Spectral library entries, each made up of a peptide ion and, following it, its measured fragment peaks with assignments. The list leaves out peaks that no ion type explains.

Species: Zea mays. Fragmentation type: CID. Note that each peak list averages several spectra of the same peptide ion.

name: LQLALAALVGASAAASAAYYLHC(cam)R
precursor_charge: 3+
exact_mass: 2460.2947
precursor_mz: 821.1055
mz: [313.182,335.142,355.228,472.195,539.343,585.287,681.421,784.854,834.391,911.403,926.455,926.954,961.972,982.431,1018.511,1110.570,1111.067,1211.550,1282.594,1283.581,1353.618,1440.659]
y: [0.32,0.39,1.00,0.42,0.89,0.88,0.60,0.90,0.56,0.15,0.33,0.57,0.82,0.64,0.32,0.20,0.50,0.41,0.40,0.34,0.39,0.25]
ann: ["internal QLA","y2","b3","y3","b5","y4","b7","y15(2+)","y16(2+)","y6","y18(2+)","y18(2+) 13C","y19(2+)","y7","y20(2+)","y22(2+)","y22(2+) 13C","y10","y11","y11 13C","y12","y13"]
Assignment confidence: confident, 99%

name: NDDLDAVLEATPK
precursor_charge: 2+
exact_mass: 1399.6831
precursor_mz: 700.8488
mz: [230.070,345.098,345.208,416.247,458.177,459.166,545.284,555.200,556.179,573.212,627.219,644.238,658.367,715.316,743.316,757.432,828.469,943.497,1056.580,1171.607]
y: [0.16,0.59,0.13,0.11,0.14,0.09,0.19,0.10,0.10,0.15,0.14,0.17,0.71,0.10,0.08,0.63,0.64,1.00,0.25,0.22]
ann: ["b2","b3","y3","y4","b4","internal DDLD","y5","b5-H2O","b5-NH3","b5","b6-NH3","b6","y6","a7","b7","y7","y8","y9","y10","y11"]
Assignment confidence: confident, 99%

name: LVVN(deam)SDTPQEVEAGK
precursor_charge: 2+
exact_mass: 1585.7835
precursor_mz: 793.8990
mz: [404.211,429.224,514.280,572.255,629.304,678.796,687.823,702.367,730.352,785.387,857.420,1073.502,1160.527,1275.544,1374.623]
y: [0.21,0.30,0.30,0.22,0.27,0.36,0.38,0.21,0.77,0.17,1.00,0.48,0.29,0.23,0.26]
ann: ["y4","y8(2+)","b5","y11-NH3(2+)","b6","y13-H2O(2+)","y13(2+)","a7","b7","prec-NH3(2+)","y8","y10","y11","y12","y13"]
Assignment confidence: confident, 99%